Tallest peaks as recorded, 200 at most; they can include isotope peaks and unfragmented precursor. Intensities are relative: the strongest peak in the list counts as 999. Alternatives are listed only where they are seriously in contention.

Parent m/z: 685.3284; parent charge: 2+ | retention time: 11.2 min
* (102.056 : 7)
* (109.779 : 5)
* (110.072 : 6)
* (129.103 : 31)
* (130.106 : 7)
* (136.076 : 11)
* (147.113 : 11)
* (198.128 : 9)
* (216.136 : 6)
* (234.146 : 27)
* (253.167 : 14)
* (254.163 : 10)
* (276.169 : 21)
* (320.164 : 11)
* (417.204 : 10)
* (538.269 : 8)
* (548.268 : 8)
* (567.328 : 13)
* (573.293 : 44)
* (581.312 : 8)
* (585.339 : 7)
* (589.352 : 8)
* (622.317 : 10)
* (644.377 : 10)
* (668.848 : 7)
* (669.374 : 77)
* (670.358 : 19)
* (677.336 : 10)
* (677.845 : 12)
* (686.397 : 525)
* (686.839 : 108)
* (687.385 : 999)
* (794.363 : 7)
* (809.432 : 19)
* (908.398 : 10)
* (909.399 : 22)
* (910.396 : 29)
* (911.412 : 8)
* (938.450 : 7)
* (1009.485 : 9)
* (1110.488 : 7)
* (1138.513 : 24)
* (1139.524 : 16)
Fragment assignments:
147.11 → y1
234.15 → y2
908.40 → b8
129.10 → y1-H2O
216.14 → y2-H2O
102.06 → Imm-E
136.08 → Imm-Y
130.11 → y1-H2O M+1
Call: VRAMYGDDVESK
Confidence: 0.60
Not ruled out: n/a

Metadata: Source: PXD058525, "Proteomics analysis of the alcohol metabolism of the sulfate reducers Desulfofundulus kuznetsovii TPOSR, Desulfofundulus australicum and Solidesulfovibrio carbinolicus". The sample: material: cells; genotype: wild type; treatment: electron donor: ethanol; dose: 20 mM; medium: sulfate basal medium with cobalt and vitamin B12; time: mid-exponential phase. Digestion was done with trypsin. Fragmentation was carried out by HCD, with Orbitrap Exploris 480 as the instrument.